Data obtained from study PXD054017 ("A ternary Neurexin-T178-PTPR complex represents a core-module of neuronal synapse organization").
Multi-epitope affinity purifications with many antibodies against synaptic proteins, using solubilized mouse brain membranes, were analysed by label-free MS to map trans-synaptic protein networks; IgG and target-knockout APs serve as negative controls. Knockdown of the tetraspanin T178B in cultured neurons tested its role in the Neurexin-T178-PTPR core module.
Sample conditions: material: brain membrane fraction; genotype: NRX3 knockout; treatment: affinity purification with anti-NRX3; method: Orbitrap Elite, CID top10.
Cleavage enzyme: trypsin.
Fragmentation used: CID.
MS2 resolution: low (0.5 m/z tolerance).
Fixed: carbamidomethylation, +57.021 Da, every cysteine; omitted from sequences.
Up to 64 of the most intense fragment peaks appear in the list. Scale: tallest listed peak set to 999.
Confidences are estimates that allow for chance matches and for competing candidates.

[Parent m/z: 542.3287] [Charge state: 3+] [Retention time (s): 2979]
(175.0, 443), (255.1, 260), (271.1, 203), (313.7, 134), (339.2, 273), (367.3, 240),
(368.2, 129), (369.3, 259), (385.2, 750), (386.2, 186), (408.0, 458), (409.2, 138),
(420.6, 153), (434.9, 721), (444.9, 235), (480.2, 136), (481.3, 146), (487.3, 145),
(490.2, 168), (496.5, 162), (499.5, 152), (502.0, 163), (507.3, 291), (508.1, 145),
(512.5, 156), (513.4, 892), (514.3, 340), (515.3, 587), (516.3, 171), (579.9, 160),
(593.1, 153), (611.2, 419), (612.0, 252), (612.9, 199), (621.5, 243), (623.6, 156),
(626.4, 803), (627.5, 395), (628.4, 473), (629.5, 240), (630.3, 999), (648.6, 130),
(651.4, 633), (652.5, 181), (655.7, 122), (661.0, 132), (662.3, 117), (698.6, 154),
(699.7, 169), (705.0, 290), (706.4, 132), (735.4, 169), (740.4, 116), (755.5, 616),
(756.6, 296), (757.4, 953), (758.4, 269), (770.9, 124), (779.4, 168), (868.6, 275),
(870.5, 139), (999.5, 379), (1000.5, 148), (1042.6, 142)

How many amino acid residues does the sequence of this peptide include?
Number of residues: 14.

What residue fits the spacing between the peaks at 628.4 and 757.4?
A gap of 129.0 fits glutamate (E), residue mass 129.0.

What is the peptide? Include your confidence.
RTSGIIEIEIKPLR (0.99)

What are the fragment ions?
175.0 y1; 313.7 y5^2; 367.3 y3-H2O; 385.2 y3; 386.2 y3+i; 434.9 y7^2; 487.3 a5; 499.5 y8^2; 513.4 y4; 514.3 y4+i; 515.3 b5; 516.3 b5+i; 626.4 y5; 627.5 y5+i; 628.4 b6; 629.5 b6+i; 755.5 y6; 756.6 y6+i; 757.4 b7; 758.4 b7+i; 868.6 y7; 870.5 b8; 999.5 b9; 1000.5 b9+i

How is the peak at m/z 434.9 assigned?
m/z 434.9 is assigned as y7^2, that is, the last 7 residues (IEIKPLR), charge 2+.

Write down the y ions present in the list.
y1, y3, y4, y5, y6, y7 and y8.

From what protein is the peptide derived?
Metal transporter CNNM2 (Cnnm2, Q3TWN3, Mus musculus), residues 168 to 181; number of other genes with the same peptide: 1.

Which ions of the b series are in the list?
b5, b6, b7, b8 and b9.